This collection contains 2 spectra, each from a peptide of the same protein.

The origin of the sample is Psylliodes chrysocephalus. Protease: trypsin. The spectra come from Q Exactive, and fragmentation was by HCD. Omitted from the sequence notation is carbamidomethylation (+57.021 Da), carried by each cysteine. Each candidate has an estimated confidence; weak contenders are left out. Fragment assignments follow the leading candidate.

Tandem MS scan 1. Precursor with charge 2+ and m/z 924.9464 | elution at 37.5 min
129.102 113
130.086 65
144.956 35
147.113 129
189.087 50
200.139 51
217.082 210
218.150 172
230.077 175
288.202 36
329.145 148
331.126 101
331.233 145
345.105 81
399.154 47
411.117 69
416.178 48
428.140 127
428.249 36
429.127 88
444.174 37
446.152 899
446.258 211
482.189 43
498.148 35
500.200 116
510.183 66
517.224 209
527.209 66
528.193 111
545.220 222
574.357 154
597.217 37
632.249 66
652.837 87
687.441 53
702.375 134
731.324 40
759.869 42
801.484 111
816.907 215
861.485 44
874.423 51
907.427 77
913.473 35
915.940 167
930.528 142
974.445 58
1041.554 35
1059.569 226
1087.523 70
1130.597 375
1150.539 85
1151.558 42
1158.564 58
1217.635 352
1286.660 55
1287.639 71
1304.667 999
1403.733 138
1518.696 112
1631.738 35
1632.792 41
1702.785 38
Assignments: 147.113 is y1 +K, 218.150 is y2 +A, 331.233 is y3 +L, 446.258 is y4 +D, 574.357 is y5 +K, 687.441 is y6 +L, 801.484 is y7 +N, 930.528 is y8 +E, 1059.569 is y9 +E, 1130.597 is y10 +A, 1217.635 is y11 +S, 1304.667 is y12 +S, 652.837 is y12 2+, 1403.733 is y13 +V, 702.375 is y13 2+, 1632.792 is y15 +ND, 816.907 is y15 2+, 874.423 is y16 2+ +D, 217.082 is b2 +TD, 331.126 is b3 +N, 446.152 is b4 +D, 545.220 is b5 +V, 632.249 is b6 +S, 1631.738 is b15, 1702.785 is b16 +A, 129.102 is y1-H2O, 130.086 is y1-NH3, 200.139 is y2-H2O, 428.249 is y4-H2O, 1041.554 is y9-H2O, 1286.660 is y12-H2O, 1287.639 is y12-NH3, 428.140 is b4-H2O, 429.127 is b4-NH3, 527.209 is b5-H2O, 528.193 is b5-NH3, 189.087 is a2, 517.224 is a5, 915.940 is precursor-H2O 2+, 230.077 is int. DN, 329.145 is int. NDV, 345.105 is int. DND, 416.178 is int. NDVS, 444.174 is int. DNDV
Candidates:
1) TDNDVSSAEENLKDLAK: near certain, 99%

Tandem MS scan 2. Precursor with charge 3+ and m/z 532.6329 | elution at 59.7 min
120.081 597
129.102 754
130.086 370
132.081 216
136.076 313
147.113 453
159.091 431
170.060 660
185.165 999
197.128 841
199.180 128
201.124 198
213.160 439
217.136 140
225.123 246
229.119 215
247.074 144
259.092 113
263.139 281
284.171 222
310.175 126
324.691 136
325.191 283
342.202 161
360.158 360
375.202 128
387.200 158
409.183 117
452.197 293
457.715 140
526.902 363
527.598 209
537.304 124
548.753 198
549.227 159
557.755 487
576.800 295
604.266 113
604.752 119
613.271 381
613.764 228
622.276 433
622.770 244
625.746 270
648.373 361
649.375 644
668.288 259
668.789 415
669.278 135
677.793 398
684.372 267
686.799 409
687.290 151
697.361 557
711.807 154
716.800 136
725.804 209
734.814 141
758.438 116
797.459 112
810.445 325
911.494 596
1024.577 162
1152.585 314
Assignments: 147.113 is y1 +K, 284.171 is y2 +H, 697.361 is y6, 810.445 is y7 +L, 911.494 is y8 +T, 1024.577 is y9 +I, 213.160 is b2 +VL, 129.102 is y1-H2O, 130.086 is y1-NH3, 185.165 is a2, 342.202 is int. LLD, 360.158 is int. LDM
Candidates:
1) VLLDMITLGENIHK: near certain, 99%

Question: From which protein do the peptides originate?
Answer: Uncharacterized protein (PSYICH_LOCUS2493, A0A9P0CHA6).

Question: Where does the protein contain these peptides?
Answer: TDNDVSSAEENLKDLAK (20-36), VLLDMITLGENIHK (46-59).

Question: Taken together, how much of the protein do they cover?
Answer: 31 of 227 residues, which is 14%.